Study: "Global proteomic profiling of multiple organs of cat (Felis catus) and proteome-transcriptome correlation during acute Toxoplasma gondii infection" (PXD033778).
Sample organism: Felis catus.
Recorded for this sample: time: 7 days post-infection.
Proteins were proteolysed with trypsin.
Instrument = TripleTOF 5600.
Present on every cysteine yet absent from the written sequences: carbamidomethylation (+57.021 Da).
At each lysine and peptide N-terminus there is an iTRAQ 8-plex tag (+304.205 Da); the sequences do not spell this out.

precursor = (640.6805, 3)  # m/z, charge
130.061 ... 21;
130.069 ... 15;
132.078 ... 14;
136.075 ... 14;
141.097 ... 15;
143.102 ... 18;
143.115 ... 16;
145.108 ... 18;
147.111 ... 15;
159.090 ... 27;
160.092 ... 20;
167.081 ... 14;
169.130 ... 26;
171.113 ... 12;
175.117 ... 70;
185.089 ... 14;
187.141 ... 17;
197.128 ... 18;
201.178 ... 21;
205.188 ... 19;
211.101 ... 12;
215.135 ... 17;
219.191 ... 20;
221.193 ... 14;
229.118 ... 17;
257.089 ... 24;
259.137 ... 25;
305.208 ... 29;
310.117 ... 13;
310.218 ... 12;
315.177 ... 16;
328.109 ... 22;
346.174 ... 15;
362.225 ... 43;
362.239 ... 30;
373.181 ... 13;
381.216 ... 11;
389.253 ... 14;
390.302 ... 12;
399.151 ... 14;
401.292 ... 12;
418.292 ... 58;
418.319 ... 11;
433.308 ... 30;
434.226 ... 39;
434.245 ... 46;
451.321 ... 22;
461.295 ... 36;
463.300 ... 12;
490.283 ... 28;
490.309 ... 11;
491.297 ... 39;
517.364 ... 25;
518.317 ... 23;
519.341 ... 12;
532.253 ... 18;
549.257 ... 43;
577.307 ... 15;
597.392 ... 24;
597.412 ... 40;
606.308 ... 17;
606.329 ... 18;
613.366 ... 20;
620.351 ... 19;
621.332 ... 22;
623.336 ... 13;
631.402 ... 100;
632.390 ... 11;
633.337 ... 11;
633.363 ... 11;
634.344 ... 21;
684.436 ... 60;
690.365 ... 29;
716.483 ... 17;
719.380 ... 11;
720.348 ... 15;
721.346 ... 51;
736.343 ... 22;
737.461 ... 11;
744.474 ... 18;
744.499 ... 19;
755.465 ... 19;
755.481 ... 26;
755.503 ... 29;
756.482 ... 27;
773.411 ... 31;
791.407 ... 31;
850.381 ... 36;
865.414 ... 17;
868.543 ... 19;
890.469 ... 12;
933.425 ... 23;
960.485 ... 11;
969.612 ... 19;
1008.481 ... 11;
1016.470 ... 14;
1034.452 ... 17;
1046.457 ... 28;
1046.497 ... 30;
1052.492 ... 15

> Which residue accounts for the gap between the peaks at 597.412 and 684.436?
They sit 87.024 apart, and that matches serine (S) (residue mass 87.032).

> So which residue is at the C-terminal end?
R = arginine.

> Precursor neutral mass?
First m/z − 1.00728, then × 3: 1919.020 Da.

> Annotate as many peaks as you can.
175.12	y1 +R
401.29	y3 +IL
597.41	y5 +PV
684.44	y6 +S
755.48	y7 +A
969.61	y9 +TI
491.30	b1 +W
606.33	b2 +D
721.35	b3 +D
850.38	b4 +E
1052.49	b6 +TT
737.46	y7-H2O
933.43	b5-H2O
463.30	a1
159.09	W immonium

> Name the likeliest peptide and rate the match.
WDDETTIASPVILR
Match confidence: 99%

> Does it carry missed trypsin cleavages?
None were missed.

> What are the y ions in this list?
y1, y3, y5, y6, y7 and y9.